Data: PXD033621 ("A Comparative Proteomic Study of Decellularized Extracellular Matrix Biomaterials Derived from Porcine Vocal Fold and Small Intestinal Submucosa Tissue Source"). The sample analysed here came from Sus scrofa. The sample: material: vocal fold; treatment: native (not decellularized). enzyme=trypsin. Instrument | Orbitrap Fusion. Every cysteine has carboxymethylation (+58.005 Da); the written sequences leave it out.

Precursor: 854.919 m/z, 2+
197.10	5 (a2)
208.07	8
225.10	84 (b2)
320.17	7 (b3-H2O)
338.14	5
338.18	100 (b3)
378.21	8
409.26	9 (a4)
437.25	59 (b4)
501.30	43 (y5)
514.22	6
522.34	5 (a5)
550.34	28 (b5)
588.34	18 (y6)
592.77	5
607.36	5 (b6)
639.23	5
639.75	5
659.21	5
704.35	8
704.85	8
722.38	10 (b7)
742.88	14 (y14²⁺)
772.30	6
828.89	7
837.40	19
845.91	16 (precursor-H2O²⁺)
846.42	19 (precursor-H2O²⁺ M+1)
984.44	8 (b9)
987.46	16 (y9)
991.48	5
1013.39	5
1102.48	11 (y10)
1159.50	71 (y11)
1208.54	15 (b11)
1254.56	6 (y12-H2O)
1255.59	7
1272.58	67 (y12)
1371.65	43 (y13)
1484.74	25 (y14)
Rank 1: SHLVLGDCTHSPGSLK (prob. 99%)
Calculated monoisotopic mass: 1707.8250 Da | Bond coverage: 9 of 15 | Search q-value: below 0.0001 | Source protein: BPI fold-containing family A member 1 (BPIFA1, Q5XW65) | Taxon: Sus scrofa | Neutral mass: 1707.823 Da | Order not fixed by the main ion series: S1-H2, C8-T9, P12-K16